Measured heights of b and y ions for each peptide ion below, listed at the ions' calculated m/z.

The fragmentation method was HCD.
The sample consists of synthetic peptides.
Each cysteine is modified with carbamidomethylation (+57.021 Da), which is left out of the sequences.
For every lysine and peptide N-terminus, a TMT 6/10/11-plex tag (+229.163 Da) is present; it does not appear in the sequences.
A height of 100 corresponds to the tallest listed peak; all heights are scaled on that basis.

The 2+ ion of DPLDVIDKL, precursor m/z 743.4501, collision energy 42
	345.197; 100 b1
	442.250; 7 b2
	489.360; 52 y2
	555.334; 7 b3
	604.387; 18 y3
	670.361; 55 b4
	677.903; 2 b8(2+)
	717.471; 10 y4
	769.429; 13 b5
	816.539; 13 y5
	882.513; 5 b6
	931.566; 7 y6
	997.540; 12 b7
	1044.650; 2 y7
	1141.703; 17 y8

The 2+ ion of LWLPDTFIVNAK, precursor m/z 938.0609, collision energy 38
	343.254; 100 b1
	376.276; 28 y1
	447.313; 22 y2
	529.334; 97 b2
	561.356; 33 y3
	642.418; 51 b3
	660.424; 22 y4
	773.508; 7 y5
	854.497; 9 b5
	920.577; 4 y6
	955.545; 3 b6
	1021.624; 8 y7
	1102.613; 5 b7
	1136.651; 2 y8
	1215.698; 5 b8
	1233.704; 26 y9
	1314.766; 2 b9
	1346.788; 4 y10
	1532.867; 2 y11

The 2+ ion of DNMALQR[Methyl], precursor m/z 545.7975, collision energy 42
	189.135; 100 y1
	317.193; 4 y2
	345.197; 17 b1
	430.277; 2 y3
	459.240; 21 b2
	501.314; 6 y4
	590.281; 34 b3
	632.355; 4 y5
	661.318; 53 b4
	746.398; 27 y6
	774.402; 20 b5
	902.460; 6 b6

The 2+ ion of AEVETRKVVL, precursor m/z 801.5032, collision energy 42
	231.170; 35 y2
	301.207; 53 b1
	430.250; 100 b2
	472.826; 19 y6(2+)
	529.318; 41 b3
	586.882; 21 y8(2+)
	636.887; 23 b7(2+)
	658.361; 54 b4
	686.422; 32 b8(2+)
	735.956; 23 b9(2+)
	759.409; 12 b5
	843.598; 8 y5
	915.510; 24 b6
	944.645; 44 y6
	1073.688; 8 y7
	1172.756; 25 y8
	1301.799; 13 y9

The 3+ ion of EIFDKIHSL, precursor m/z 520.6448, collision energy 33
	110.071; 35 imm H
	132.102; 2 y1
	219.134; 8 y2
	356.193; 10 y3
	359.213; 2 b1
	413.771; 2 y5(2+)
	471.285; 3 y6(2+)
	472.297; 5 b2
	546.329; 50 b5(2+)
	602.871; 100 b6(2+)
	619.365; 1 b3
	671.400; 11 b7(2+)
	734.392; 6 b4

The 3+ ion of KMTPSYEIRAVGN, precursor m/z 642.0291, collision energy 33
	133.061; 9 y1
	190.082; 7 y2
	294.218; 23 b1(2+)
	359.738; 25 b2(2+)
	410.262; 100 b3(2+)
	502.304; 14 b5(2+)
	516.289; 3 y5
	553.285; 5 y10(2+)
	583.836; 14 b6(2+)
	587.428; 7 b1
	629.373; 25 y6
	648.357; 58 b7(2+)
	704.899; 8 b8(2+)
	718.469; 2 b2
	758.416; 4 y7
	819.516; 4 b3
	921.479; 5 y8
	1008.511; 5 y9
	1105.564; 26 y10
	1206.611; 4 y11
	1337.652; 2 y12

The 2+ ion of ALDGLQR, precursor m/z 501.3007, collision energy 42
	175.119; 100 y1
	301.207; 22 b1
	303.178; 5 y2
	414.291; 12 b2
	416.262; 4 y3
	473.283; 100 y4
	529.318; 56 b3
	586.340; 66 b4
	588.310; 5 y5
	699.424; 24 b5
	701.394; 7 y6

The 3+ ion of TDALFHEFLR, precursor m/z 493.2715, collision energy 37
	175.119; 26 y1
	288.203; 5 y2
	331.218; 3 b1
	351.190; 51 y5(2+)
	424.724; 7 y6(2+)
	435.271; 36 y3
	446.245; 59 b2
	457.750; 8 b6(2+)
	516.785; 3 y8(2+)
	517.282; 100 b3
	522.272; 10 b7(2+)
	564.314; 78 y4
	574.298; 2 y9(2+)
	595.806; 2 b8(2+)
	630.366; 91 b4
	701.373; 58 y5
	777.434; 41 b5
	848.441; 25 y6
	961.525; 3 y7
	1032.562; 1 y8
	1147.589; 2 y9

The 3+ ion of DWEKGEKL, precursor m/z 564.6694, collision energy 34
	132.102; 1 y1
	345.197; 91 b1
	489.360; 29 y2
	509.292; 23 b4(2+)
	516.845; 53 y5(2+)
	531.276; 14 b2
	537.803; 10 b5(2+)
	581.366; 24 y6(2+)
	602.324; 33 b6(2+)
	618.402; 6 y3
	660.319; 21 b3
	674.405; 100 y7(2+)
	675.424; 30 y4
	1203.641; 2 b6

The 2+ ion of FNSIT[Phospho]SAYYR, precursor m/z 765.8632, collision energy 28
	175.119; 69 y1
	338.182; 23 y2
	377.239; 34 b1
	491.282; 24 b2
	501.246; 22 y3
	572.283; 11 y4
	578.314; 29 b3
	659.315; 100 y5
	691.398; 26 b4
	1040.445; 7 y8

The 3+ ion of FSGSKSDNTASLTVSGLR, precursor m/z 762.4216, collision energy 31
	175.119; 29 y1
	288.203; 2 y2
	377.239; 11 b1
	432.257; 5 y4
	464.271; 5 b2
	483.295; 8 b5(2+)
	521.292; 2 b3
	526.811; 4 b6(2+)
	531.325; 3 y5
	584.324; 100 b7(2+)
	632.373; 8 y6
	641.346; 12 b8(2+)
	691.869; 13 b9(2+)
	727.388; 29 b10(2+)
	770.904; 14 b11(2+)
	827.446; 11 b12(2+)
	832.489; 11 y8
	839.470; 4 y14(2+)
	877.970; 15 b13(2+)
	882.986; 3 y15(2+)
	903.526; 10 y9
	911.497; 12 y16(2+)
	927.504; 5 b14(2+)
	955.013; 27 y17(2+)
	971.020; 5 b15(2+)
	999.531; 12 b16(2+)
	1004.573; 7 y10
	1056.073; 21 b17(2+)
	1118.616; 49 y11
	1167.641; 2 b7
	1320.675; 5 y13

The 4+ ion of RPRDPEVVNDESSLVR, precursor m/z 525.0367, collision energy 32
	175.119; 14 y1
	194.139; 1 y3(2+)
	237.655; 2 y4(2+)
	252.156; 4 b4(3+)
	274.187; 17 y2
	281.171; 3 y5(2+)
	320.216; 3 b3(2+)
	327.521; 34 b6(3+)
	360.543; 19 b7(3+)
	377.730; 36 b4(2+)
	386.271; 2 b1
	387.271; 20 y3
	393.566; 18 b8(3+)
	431.581; 26 b9(3+)
	469.923; 100 b10(3+)
	474.303; 43 y4
	490.777; 34 b6(2+)
	512.937; 25 b11(3+)
	540.312; 43 b7(2+)
	541.948; 5 b12(3+)
	561.336; 78 y5
	589.846; 22 b8(2+)
	646.867; 17 b9(2+)
	690.378; 14 y6
	704.381; 36 b10(2+)
	754.452; 3 b4
	768.902; 7 b11(2+)
	805.405; 11 y7
	812.418; 1 b12(2+)
	919.448; 10 y8
	1018.516; 1 y9